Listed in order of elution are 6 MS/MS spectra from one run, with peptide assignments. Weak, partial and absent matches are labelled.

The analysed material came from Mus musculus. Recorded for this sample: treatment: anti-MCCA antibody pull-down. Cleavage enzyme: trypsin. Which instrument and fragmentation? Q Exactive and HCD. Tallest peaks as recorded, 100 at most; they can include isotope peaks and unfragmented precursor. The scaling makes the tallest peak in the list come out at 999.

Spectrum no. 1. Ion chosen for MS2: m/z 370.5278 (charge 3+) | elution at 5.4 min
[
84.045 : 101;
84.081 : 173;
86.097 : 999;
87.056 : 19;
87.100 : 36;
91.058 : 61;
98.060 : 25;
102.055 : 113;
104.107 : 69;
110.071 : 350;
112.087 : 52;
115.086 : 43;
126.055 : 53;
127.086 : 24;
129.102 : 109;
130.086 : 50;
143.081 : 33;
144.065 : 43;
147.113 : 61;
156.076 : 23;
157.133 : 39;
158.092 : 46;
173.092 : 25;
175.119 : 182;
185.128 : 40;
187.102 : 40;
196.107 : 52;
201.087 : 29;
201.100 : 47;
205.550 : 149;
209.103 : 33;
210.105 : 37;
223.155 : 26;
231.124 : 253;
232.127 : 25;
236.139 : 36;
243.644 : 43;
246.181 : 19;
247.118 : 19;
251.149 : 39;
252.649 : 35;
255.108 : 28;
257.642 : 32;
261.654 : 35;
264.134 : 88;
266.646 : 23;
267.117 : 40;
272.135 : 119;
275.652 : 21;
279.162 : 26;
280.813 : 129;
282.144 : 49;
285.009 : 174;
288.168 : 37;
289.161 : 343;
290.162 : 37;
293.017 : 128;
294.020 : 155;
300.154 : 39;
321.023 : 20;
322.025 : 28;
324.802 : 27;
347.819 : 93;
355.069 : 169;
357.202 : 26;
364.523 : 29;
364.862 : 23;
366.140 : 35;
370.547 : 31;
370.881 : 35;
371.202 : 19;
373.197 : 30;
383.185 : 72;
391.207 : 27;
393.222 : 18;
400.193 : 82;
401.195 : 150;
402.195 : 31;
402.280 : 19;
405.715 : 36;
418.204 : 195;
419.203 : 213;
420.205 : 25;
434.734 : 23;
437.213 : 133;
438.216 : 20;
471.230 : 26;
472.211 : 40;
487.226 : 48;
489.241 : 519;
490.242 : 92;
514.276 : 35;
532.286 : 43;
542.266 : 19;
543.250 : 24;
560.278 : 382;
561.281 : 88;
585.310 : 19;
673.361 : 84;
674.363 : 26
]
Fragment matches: [(86.097, "Imm-L/I"), (489.241, "y4"), (560.278, "y5"), (110.071, "Imm-H"), (289.161, "y2"), (419.203, "b3-H2O"), (418.204, "y3"), (175.119, "y1"), (84.081, "Imm-K-NH3"), (437.213, "b3"), (272.135, "y2-NH3"), (102.055, "Imm-E"), (84.045, "Imm-E-H2O"), (490.242, "y4 isotope"), (561.281, "y5 isotope"), (673.361, "y6"), (400.193, "y3-H2O"), (112.087, "Imm-R-NH3"), (282.144, "b2-H2O"), (158.092, "y1-NH3"), (144.065, "a1"), (532.286, "b4-H2O"), (115.086, "int(AA-CO)"), (472.211, "y4-NH3"), (185.128, "int(LA)"), (157.133, "int(LA-CO)"), (300.154, "b2"), (251.149, "int(HL)"), (290.162, "y2 isotope"), (210.105, "b3-H2O 2+"), (405.715, "y7 2+"), (87.100, "Imm-L/I isotope"), (143.081, "int(AA)"), (364.523, "p-H2O 3+"), (201.087, "int(AE)"), (471.230, "y4-H2O"), (223.155, "int(HL-CO)"), (674.363, "y6 isotope"), (420.205, "b3-H2O isotope"), (173.092, "int(AE-CO)"), (543.250, "y5-NH3"), (266.646, "b4-H2O 2+"), (275.652, "b4 2+"), (438.216, "b3 isotope"), (87.056, "Imm-N"), (542.266, "y5-H2O"), (393.222, "int(HLAA)")]
Peptide candidates:
#1 (+42.01)-EKHLAAENR, probability 60%
#2 EK(+42.01)HLAAENR, probability 25%
#3 none of these, probability 15%
Positional isomers that this scan does not fully resolve.

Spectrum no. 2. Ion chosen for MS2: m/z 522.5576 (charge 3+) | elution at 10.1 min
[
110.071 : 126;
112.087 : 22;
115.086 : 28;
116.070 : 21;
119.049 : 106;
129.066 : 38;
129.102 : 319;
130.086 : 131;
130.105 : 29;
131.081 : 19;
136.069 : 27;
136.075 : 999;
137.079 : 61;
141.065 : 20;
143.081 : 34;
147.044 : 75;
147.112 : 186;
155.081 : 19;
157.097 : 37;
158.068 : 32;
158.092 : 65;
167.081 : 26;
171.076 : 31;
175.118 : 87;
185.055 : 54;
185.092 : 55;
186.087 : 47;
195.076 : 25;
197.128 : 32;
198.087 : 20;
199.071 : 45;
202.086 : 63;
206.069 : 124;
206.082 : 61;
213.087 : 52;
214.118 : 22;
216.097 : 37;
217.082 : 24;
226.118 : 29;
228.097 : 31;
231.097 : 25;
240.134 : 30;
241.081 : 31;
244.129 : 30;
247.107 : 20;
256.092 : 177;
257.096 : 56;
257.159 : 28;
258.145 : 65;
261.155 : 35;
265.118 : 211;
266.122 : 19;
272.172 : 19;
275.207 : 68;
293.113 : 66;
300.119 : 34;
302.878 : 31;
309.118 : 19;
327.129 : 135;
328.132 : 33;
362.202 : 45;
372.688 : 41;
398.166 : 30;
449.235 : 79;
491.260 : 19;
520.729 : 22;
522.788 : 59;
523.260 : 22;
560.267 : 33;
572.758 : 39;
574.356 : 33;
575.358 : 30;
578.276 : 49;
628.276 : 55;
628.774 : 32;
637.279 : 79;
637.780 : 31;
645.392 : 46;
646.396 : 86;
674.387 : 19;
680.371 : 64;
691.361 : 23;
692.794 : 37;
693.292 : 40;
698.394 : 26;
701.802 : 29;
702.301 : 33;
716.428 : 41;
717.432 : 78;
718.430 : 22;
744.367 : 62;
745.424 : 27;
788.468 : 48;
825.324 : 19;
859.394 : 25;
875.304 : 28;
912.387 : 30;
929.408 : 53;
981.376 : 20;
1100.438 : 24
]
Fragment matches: [(136.075, "Imm-Y"), (129.102, "y1-H2O"), (265.118, "a2"), (147.112, "y1"), (130.086, "y1-NH3"), (637.279, "y11 2+"), (449.235, "y4"), (293.113, "b2"), (258.145, "y2-NH3"), (137.079, "Imm-Y isotope"), (628.276, "y11-H2O 2+"), (578.276, "y5"), (362.202, "y3"), (693.292, "y12-NH3 2+"), (572.758, "y10 2+"), (692.794, "y12-H2O 2+"), (702.301, "y12 2+ isotope"), (560.267, "y5-H2O"), (628.774, "y11-H2O 2+ isotope"), (637.780, "y11 2+ isotope"), (912.387, "y8-NH3"), (130.105, "y1-H2O isotope"), (701.802, "y12 2+"), (257.159, "y2-H2O"), (875.304, "b7"), (691.361, "y6"), (520.729, "y9-NH3 2+"), (266.122, "a2 isotope")]
Peptide candidates:
#1 YEESQSELESSQK, carrying a sodium ion in place of a proton (+21.982 Da) at an undetermined site, probability 90%

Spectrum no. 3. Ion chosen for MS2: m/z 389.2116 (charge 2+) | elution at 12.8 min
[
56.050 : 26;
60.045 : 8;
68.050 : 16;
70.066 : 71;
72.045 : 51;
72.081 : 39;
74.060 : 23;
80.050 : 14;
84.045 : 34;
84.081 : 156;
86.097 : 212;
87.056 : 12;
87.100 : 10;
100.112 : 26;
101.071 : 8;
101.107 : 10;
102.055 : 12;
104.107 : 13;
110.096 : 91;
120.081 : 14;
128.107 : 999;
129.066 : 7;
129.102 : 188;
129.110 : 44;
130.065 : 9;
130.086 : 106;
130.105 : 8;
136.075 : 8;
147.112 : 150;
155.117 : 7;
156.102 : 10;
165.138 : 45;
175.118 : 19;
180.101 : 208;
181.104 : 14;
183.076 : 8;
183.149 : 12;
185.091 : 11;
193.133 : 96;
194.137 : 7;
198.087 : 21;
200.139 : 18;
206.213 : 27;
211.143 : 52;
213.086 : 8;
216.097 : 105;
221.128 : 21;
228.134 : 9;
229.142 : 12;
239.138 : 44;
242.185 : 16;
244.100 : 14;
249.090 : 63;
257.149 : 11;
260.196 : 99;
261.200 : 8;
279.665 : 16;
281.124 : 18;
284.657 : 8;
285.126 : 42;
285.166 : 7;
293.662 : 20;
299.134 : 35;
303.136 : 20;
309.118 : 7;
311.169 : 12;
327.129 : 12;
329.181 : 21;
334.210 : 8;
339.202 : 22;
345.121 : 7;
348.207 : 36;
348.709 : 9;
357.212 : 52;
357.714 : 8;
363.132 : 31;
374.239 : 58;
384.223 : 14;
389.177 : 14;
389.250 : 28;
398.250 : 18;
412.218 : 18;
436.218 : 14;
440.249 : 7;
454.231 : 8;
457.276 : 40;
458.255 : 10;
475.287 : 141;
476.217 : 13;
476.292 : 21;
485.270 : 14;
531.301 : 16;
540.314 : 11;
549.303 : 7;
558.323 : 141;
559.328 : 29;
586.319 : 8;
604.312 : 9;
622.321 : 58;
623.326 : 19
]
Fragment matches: [(128.107, "a1"), (86.097, "Imm-L/I"), (129.102, "y1-H2O"), (84.081, "Imm-K-NH3"), (147.112, "y1"), (475.287, "y5"), (558.323, "y6-CH4SO"), (130.086, "y1-NH3"), (216.097, "int(ASG)"), (260.196, "y2"), (622.321, "y6"), (357.212, "p-CH4SO 2+"), (239.138, "b2-CH4SO"), (129.110, "a1 isotope"), (285.126, "b2-H2O"), (457.276, "y5-H2O"), (363.132, "int(M(+15.99)ASG)"), (559.328, "y6-CH4SO isotope"), (198.087, "int(ASG-H2O)"), (476.292, "y5 isotope"), (329.181, "int(ASGI)"), (303.136, "b2"), (623.326, "y6 isotope"), (242.185, "y2-H2O"), (229.142, "y5-H2O 2+"), (101.107, "Imm-K"), (458.255, "y5-NH3"), (156.102, "b1"), (87.100, "Imm-L/I isotope"), (604.312, "y6-H2O"), (357.714, "p-CH4SO 2+ isotope"), (454.231, "b5-CH4SO"), (60.045, "Imm-S"), (261.200, "y2 isotope")]
Peptide candidates:
#1 (+42.01)-IM(+15.99)ASGIK, probability 85%
#2 none of these, probability 15%

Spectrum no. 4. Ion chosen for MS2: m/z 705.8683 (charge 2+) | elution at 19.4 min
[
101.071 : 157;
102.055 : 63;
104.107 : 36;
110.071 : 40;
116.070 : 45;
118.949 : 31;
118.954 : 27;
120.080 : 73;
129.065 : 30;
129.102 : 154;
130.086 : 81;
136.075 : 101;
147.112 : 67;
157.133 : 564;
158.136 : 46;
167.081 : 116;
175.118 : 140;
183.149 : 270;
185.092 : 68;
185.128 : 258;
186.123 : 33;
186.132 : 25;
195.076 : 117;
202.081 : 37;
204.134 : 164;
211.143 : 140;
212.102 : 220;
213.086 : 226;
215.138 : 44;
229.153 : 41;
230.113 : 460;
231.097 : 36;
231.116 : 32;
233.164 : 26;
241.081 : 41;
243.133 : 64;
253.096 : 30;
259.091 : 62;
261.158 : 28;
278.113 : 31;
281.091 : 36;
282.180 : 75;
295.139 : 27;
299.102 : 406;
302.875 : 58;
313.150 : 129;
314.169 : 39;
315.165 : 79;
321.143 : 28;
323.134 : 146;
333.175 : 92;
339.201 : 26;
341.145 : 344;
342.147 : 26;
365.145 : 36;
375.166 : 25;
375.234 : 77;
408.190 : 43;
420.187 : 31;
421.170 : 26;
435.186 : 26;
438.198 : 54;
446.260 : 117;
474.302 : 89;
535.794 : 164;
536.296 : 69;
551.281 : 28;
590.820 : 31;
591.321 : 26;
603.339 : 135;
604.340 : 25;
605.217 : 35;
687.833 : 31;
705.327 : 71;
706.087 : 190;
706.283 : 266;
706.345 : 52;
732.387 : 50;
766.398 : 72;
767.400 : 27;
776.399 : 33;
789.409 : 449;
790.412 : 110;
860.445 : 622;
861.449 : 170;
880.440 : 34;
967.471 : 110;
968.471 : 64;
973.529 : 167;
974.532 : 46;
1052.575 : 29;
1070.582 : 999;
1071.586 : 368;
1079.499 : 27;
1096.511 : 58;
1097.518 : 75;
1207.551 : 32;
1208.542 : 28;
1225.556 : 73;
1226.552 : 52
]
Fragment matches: [(1070.582, "y10"), (860.445, "y8"), (157.133, "int(LA-CO)"), (789.409, "y7"), (1071.586, "y10 isotope"), (341.145, "b3"), (183.149, "int(PL-CO)"), (185.128, "int(LA)"), (213.086, "b2"), (861.449, "y8 isotope"), (973.529, "y9"), (535.794, "y10 2+"), (101.071, "Imm-Q"), (323.134, "b3-H2O"), (211.143, "int(PL)"), (175.118, "y1"), (603.339, "y5"), (313.150, "a3"), (195.076, "b2-H2O"), (790.412, "y7 isotope"), (474.302, "y4"), (375.234, "y3"), (282.180, "int(PLA)"), (536.296, "y10 2+ isotope"), (185.092, "a2"), (102.055, "Imm-E"), (259.091, "int(EE)"), (438.198, "b4"), (732.387, "y6"), (158.136, "int(LA-CO) isotope"), (974.532, "y9 isotope"), (241.081, "int(EE-H2O)"), (231.097, "int(EE-CO)"), (420.187, "b4-H2O"), (590.820, "y11-H2O 2+"), (129.065, "int(AG)"), (1052.575, "y10-H2O"), (551.281, "b5"), (339.201, "int(QPL)"), (421.170, "b4-NH3"), (591.321, "y11-H2O 2+ isotope"), (342.147, "b3 isotope"), (186.132, "int(LA) isotope"), (604.340, "y5 isotope")]
Peptide candidates:
#1 (+26.02)-EGQPLAGEEVSIR, probability 75%
#2 none of these, probability 25%

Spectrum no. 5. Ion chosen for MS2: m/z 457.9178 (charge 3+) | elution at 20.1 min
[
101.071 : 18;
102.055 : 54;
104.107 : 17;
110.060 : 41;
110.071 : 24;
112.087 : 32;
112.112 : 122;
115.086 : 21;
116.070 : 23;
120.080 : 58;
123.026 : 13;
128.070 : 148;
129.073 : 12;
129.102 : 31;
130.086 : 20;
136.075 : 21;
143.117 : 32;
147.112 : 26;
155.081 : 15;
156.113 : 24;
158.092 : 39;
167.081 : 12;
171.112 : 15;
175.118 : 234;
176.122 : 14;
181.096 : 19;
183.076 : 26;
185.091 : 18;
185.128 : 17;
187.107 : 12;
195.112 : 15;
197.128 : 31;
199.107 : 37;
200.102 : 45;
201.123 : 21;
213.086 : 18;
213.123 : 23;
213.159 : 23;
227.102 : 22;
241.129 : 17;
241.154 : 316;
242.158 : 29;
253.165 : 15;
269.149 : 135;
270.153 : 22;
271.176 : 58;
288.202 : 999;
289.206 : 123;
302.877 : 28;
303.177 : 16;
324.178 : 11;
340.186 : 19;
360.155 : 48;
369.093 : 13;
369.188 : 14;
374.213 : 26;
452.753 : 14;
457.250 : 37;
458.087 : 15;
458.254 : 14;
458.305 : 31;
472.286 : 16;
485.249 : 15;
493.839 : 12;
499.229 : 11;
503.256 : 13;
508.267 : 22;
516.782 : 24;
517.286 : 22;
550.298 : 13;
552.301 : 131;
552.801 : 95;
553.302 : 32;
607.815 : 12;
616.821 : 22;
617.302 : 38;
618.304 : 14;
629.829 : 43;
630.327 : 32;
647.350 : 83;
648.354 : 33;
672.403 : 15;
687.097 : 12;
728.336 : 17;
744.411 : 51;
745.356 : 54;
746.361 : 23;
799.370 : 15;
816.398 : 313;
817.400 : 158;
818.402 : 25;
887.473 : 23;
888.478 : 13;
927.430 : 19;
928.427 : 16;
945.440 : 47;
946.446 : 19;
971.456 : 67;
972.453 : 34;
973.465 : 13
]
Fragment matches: [(288.202, "y2"), (241.154, "a2"), (175.118, "y1"), (269.149, "b2"), (552.301, "y9 2+"), (289.206, "y2 isotope"), (112.112, "a1"), (552.801, "y9 2+ isotope"), (647.350, "y5"), (120.080, "Imm-F"), (271.176, "y2-NH3"), (102.055, "Imm-E"), (360.155, "int(PFD)"), (200.102, "int(AQ)"), (158.092, "y1-NH3"), (457.250, "int(AQTR)"), (648.354, "y5 isotope"), (553.302, "y9 2+ 2nd isotope"), (112.087, "Imm-R-NH3"), (242.158, "a2 isotope"), (516.782, "y8 2+"), (887.473, "y7-NH3"), (517.286, "y8 2+ isotope"), (508.267, "y8-NH3 2+"), (270.153, "b2 isotope"), (616.821, "y10 2+"), (340.186, "b3"), (101.071, "Imm-Q"), (176.122, "y1 isotope"), (458.254, "int(AQTR) isotope"), (452.753, "y7 2+"), (888.478, "y7-NH3 isotope"), (550.298, "y4"), (607.815, "y10-H2O 2+"), (324.178, "y5 2+")]
Peptide candidates:
#1 (+26.02)-LEAQTRPFDIR, probability 85%
#2 none of these, probability 15%

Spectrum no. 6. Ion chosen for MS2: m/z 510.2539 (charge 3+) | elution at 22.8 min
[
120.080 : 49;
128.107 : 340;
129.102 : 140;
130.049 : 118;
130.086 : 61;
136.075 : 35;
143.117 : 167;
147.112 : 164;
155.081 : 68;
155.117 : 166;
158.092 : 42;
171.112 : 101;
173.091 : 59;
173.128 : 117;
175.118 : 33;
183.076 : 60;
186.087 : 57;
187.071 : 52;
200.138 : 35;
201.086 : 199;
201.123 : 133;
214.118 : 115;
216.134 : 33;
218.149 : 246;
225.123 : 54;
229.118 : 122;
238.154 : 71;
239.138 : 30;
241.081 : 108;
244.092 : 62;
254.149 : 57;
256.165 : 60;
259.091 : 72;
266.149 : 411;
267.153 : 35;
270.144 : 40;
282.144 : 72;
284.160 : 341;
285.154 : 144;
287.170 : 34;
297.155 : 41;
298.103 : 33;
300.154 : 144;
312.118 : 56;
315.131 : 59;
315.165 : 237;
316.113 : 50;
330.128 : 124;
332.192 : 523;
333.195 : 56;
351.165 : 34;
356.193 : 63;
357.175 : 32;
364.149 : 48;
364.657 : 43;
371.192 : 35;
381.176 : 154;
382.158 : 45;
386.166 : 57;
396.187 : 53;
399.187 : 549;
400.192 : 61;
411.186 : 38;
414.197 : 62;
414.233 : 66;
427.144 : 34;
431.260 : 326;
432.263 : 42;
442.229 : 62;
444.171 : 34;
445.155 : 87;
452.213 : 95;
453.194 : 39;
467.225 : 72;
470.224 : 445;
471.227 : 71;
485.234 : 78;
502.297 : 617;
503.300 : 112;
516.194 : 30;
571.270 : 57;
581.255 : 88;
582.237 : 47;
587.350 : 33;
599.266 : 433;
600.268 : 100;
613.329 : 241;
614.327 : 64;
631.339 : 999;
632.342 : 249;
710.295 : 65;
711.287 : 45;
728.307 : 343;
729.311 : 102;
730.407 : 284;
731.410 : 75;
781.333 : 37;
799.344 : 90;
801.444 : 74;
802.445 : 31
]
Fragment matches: [(631.339, "y6"), (502.297, "y5"), (399.187, "b3"), (332.192, "y3"), (470.224, "b4"), (599.266, "b5"), (266.149, "b2-H2O"), (728.307, "b6"), (284.160, "b2"), (128.107, "a1"), (431.260, "y4"), (730.407, "y7"), (632.342, "y6 isotope"), (218.149, "y2"), (613.329, "y6-H2O"), (315.165, "y3-NH3"), (201.086, "int(AE)"), (143.117, "int(AV-CO)"), (147.112, "y1"), (381.176, "b3-H2O"), (300.154, "int(EAV)"), (285.154, "int(AVN)"), (129.102, "y1-H2O"), (201.123, "y2-NH3"), (330.128, "int(AEE)"), (229.118, "int(VE)"), (214.118, "int(VN)"), (503.300, "y5 isotope"), (241.081, "int(EE-H2O)"), (729.311, "b6 isotope"), (171.112, "int(AV)"), (600.268, "b5 isotope"), (452.213, "b4-H2O"), (799.344, "b7"), (581.255, "b5-H2O"), (445.155, "int(DAEE)"), (731.410, "y7 isotope"), (801.444, "y8"), (259.091, "int(EE)"), (282.144, "int(EAV-H2O)"), (471.227, "b4 isotope"), (414.233, "y4-NH3"), (710.295, "b6-H2O"), (614.327, "y6-H2O isotope"), (356.193, "int(AVNA)"), (442.229, "a4"), (414.197, "int(EAVN)"), (244.092, "int(QD)"), (130.086, "y1-NH3"), (400.192, "b3 isotope"), (183.076, "int(AE-H2O)"), (256.165, "a2"), (173.091, "int(AE-CO)"), (315.131, "int(QDA)"), (571.270, "a5"), (186.087, "int(NA)"), (333.195, "y3 isotope"), (312.118, "int(AEE-H2O)"), (187.071, "int(DA)"), (316.113, "int(DAE)"), (582.237, "b5-NH3"), (711.287, "b6-NH3"), (382.158, "b3-NH3"), (158.092, "int(NA-CO)"), (432.263, "y4 isotope"), (453.194, "b4-NH3"), (781.333, "b7-H2O"), (371.192, "a3"), (200.138, "y2-H2O"), (267.153, "b2-H2O isotope"), (444.171, "int(QDAE)"), (298.103, "int(DAE-H2O)"), (216.134, "y4 2+"), (802.445, "y8 isotope")]
Peptide candidates:
#1 (+42.01)-LQDAEEAVEAVNAK, probability 85%
#2 none of these, probability 15%